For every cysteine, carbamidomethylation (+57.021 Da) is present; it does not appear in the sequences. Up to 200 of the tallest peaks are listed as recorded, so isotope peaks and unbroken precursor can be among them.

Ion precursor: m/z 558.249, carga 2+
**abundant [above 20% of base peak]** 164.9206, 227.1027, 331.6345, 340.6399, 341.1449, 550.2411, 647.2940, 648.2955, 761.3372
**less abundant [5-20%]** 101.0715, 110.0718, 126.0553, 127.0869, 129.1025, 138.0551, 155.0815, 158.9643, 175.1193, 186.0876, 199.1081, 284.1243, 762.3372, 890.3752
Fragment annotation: 101.0715 a2, 127.0869 internal GP-28, 155.0815 internal GP, 175.1193 y1, 199.1081 internal PE-28, 227.1027 internal PE, 284.1243 internal GPE, 341.1449 internal PEN, 550.2411 y5, 647.2940 y6, 648.2955 y6+i, 761.3372 y7, 762.3372 y7+i, 890.3752 y8
Peptide call: AGPENPGSACR
Confidence: 0.99
Molecular formula: C43H70N16O17S
Share of listed intensity explained: 66%
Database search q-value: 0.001
Protein: Coagulation factor V (F5, A0A0G2K3W2)
Organism: Rattus norvegicus
Precursor neutral mass: 1114.483 Da

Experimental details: The biological source of the sample is Rattus norvegicus. Recorded for this sample: method: nanoLC-MS/MS, data-dependent acquisition, label-free. The digesting enzyme was trypsin.